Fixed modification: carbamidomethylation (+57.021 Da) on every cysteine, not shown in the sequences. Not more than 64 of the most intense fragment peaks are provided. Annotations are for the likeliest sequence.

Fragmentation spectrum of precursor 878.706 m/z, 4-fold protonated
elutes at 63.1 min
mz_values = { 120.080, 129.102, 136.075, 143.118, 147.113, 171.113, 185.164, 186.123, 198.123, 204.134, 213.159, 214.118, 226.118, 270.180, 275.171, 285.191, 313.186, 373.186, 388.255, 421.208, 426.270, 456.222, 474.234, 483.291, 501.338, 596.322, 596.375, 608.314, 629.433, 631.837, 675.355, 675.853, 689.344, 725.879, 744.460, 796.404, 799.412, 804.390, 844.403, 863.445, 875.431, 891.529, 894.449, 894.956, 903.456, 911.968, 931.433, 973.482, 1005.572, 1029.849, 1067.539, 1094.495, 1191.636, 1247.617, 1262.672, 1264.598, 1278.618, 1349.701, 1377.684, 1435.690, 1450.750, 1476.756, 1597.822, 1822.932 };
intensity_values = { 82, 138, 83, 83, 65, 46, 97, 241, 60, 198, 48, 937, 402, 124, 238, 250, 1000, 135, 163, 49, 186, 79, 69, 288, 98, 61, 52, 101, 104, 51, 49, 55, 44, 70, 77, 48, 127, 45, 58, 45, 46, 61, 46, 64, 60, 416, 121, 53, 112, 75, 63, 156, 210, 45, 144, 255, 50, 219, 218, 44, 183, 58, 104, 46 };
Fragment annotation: y1 +K 147.113, y2 +G 204.134, y3 +A 275.171, y4 +L 388.255, y5 +L 501.338, y6 +K 629.433, y7 +D 744.460, y8 +F 891.529, y9 +N 1005.572, y11 +GE 1191.636, y11++ 596.322, y12 +A 1262.672, y12++ 631.837, y13 +S 1349.701, y13++ 675.355, y14 +T 1450.750, y14++ 725.879, y15 +F 1597.822, y15++ 799.412, y16++ +Q 863.445, y17 +P 1822.932, y17++ 911.968, y17+++ 608.314, b2 +(carb)-GL 214.118, b3 +V 313.186, b4 +L 426.270, b5 +G 483.291, b6 +I 596.375, y1-H2O 129.102, y17-NH3++ 903.456, a2 186.123, a3 285.191, internal LG-CO 143.118, internal LG 171.113, internal LV-CO 185.164, internal PQ-CO 198.123, internal LV 213.159, internal PQ 226.118, internal VLG 270.180, internal PQF 373.186, internal GIYS 421.208, internal PQFT 474.234, imm(F) 120.080, imm(Y) 136.075, y13++ 13C 675.853
Plausible peptides:
1. (carb)-GLVLGIYSKEKEDDVPQFTSAGENFDKLLAGK, firm
PTMs: carbamylation on the N-terminus

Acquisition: The sample was sourced from Homo sapiens. Sample conditions: clinical group: histologically normal; time: fetal; material: testis; extract: basic reversed-phase peptide fractionation; method: basic reversed-phase fractionation, LTQ Orbitrap Elite; fraction: 21. The protease used was trypsin. The method of fragmentation was HCD.